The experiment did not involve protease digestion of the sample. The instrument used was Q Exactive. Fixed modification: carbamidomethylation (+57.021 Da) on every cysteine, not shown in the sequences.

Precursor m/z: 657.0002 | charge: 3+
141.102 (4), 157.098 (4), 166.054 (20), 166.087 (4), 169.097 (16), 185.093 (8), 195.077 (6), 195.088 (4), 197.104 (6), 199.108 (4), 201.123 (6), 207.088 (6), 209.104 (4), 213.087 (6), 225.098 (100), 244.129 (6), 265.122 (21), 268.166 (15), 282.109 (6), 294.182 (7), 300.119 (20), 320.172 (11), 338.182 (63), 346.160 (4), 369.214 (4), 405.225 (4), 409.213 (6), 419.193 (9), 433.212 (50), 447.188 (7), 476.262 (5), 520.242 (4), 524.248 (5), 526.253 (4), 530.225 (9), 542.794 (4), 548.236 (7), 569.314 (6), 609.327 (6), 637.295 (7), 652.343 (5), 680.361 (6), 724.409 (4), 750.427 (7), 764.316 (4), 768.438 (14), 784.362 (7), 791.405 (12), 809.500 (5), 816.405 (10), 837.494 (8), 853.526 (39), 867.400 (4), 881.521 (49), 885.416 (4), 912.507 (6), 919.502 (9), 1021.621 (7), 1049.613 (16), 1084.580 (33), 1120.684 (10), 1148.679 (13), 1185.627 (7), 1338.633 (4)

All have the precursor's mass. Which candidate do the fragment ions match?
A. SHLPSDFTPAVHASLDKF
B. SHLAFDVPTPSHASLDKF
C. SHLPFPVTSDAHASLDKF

Chosen: A (SHLPSDFTPAVHASLDKF). In terms of matched b and y ions, the counts are 14 for A, 8 for B and 8 for C.

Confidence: 99%
Peak annotations:
m/z 166.087: y1
m/z 197.104: a2
m/z 207.088: b2-H2O
m/z 225.098: b2
m/z 268.166: int PAV
m/z 282.109: int PSD-H2O
m/z 294.182: y2
m/z 300.119: int PSD
m/z 320.172: b3-H2O
m/z 338.182: b3
m/z 369.214: int TPAV
m/z 405.225: int PAVH
m/z 409.213: y3
m/z 447.188: int PSDF
m/z 476.262: int PAVHA
m/z 542.794: y10 2+
m/z 548.236: int PSDFT
m/z 609.327: y5
m/z 637.295: b6
m/z 680.361: y6
m/z 784.362: b7
m/z 816.405: y15 2+
m/z 867.400: b8-H2O
m/z 885.416: b8
m/z 1084.580: y10
m/z 1185.627: y11